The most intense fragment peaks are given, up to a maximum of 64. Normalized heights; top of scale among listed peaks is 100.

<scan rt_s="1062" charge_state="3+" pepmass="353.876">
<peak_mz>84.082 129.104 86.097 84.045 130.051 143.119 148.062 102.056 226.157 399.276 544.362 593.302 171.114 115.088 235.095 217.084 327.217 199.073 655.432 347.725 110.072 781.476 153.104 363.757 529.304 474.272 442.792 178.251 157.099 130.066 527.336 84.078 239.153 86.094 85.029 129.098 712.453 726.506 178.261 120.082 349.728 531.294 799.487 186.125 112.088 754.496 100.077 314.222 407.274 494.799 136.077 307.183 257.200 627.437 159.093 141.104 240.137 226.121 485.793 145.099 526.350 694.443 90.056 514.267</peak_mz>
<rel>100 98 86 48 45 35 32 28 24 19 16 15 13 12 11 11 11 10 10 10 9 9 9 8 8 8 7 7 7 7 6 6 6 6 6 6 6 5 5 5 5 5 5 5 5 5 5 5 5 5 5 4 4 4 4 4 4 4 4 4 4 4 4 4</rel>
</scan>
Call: AVRISKGLSE [firm]
Formula: C45H82N14O15
Calculated mass: 1058.6084 Da
Share of listed intensity explained: 55%
Cleavages seen: 8 of 9
Species: Homo sapiens
Residues whose order the peaks leave open: I4-S5
Peak annotations: 84.045 [E-H2O immonium] | 84.082 [K-NH3 immonium] | 86.097 [L/I immonium] | 102.056 [E immonium] | 112.088 [R-NH3 immonium] | 130.051 [y1-H2O] | 143.119 [a2] | 148.062 [y1] | 153.104 [b2-H2O] | 171.114 [b2] | 217.084 [y2-H2O] | 235.095 [y2] | 327.217 [b3] | 347.725 [b7-H2O²⁺] | 485.793 [y9-H2O²⁺] | 494.799 [y9²⁺] | 527.336 [b5] | 627.437 [a6] | 655.432 [b6] | 694.443 [b7-H2O] | 712.453 [b7]

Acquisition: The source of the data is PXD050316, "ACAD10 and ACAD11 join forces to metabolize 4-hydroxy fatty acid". The sample was sourced from Homo sapiens. Recorded for this sample: material: cell lysate affinity pull-down; extract: anti-HA pull-down. Enzyme: Glu-C. The measurements used Orbitrap Fusion Lumos as the mass spectrometer and HCD for fragmentation.